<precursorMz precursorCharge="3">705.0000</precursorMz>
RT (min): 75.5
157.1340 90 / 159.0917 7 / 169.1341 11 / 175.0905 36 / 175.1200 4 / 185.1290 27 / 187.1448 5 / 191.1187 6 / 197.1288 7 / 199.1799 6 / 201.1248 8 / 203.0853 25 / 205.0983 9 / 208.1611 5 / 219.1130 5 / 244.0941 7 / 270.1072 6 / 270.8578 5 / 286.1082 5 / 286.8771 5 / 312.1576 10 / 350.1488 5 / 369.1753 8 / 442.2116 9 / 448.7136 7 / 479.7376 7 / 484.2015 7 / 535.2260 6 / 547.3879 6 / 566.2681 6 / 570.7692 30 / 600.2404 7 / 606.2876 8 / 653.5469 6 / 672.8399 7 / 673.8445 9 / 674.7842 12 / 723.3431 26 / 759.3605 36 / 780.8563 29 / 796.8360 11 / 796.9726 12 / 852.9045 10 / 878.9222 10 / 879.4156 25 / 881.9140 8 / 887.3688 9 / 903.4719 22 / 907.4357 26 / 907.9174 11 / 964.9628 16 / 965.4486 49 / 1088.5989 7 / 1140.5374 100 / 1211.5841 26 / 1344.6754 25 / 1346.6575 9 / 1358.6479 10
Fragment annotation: {"a2": 157.1340, "PV-CO internal": 169.1341, "y1": 175.1200, "b2": 185.1290, "FA-CO internal": 191.1187, "PV internal": 197.1288, "FA internal": 219.1130, "DGP internal": 270.1072, "PVD internal": 312.1576, "DGPV internal": 369.1753, "y7++": 448.7136, "y9++": 570.7692, "y10++": 606.2876, "y12++": 723.3431, "y6": 759.3605, "y13++": 780.8563, "y15++": 878.9222, "y16++": 907.4357, "y9": 1140.5374, "y10": 1211.5841, "y11": 1358.6479}
Sequence: AIDGPVDSFAPFHNVNC(cam)PR
Chance of being right: 99%
Other possibilities: none close
Share of listed intensity explained: 53% | Bonds covered: 11 of 18 | Protein match: Cleavage and polyadenylation specificity factor subunit 1 (CPSF1, Q10570) | Location: 967-985 | Neutral mass: 2111.978 Da | Order not fixed by the main ion series: A1-I2, P5-V6, P11-F12, N14-P18

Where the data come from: Species: Homo sapiens. Sample conditions: material: cultured cells; fraction: HILIC fraction 10. Note that fragmentation was by HCD.